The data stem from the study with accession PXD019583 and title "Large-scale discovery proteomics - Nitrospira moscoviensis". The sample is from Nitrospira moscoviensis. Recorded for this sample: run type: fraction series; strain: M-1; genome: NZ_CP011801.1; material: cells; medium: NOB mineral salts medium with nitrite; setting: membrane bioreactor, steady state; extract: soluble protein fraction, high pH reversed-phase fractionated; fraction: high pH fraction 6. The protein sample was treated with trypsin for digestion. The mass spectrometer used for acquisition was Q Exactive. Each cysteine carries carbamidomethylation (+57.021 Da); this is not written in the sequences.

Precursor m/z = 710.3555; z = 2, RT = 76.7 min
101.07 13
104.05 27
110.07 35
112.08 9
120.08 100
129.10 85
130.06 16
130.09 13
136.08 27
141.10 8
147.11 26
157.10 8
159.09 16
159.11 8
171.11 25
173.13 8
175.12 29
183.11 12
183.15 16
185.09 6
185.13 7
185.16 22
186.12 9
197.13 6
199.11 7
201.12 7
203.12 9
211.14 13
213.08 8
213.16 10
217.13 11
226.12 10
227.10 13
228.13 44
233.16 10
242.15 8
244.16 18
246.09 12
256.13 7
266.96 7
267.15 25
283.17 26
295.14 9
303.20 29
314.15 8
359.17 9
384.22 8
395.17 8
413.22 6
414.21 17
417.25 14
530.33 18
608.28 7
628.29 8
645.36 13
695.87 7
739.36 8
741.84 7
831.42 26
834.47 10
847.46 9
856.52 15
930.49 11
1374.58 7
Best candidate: LGGMMVWDLNK[+27.9949]K (90%)
Calculated mass: 1418.7050 Da; Error: -6.0 ppm; Intensity explained: 36%; Cleavages seen: 10 of 11; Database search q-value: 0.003; Neutral mass: 1418.696 Da; Order not shown by the fragments: L1-G2
Labelled peaks: 104.05 immonium M | 129.10 y(1)-18 | 130.09 y(1)-17 | 147.11 y(1) | 159.09 immonium W | 171.11 b(2) | 228.13 b(3) | 246.09 internal GGM | 303.20 y(2) | 359.17 b(4) | 384.22 internal LNK[+27.9949] | 417.25 y(3) | 530.33 y(4) | 645.36 y(5) | 831.42 y(6) | 930.49 y(7)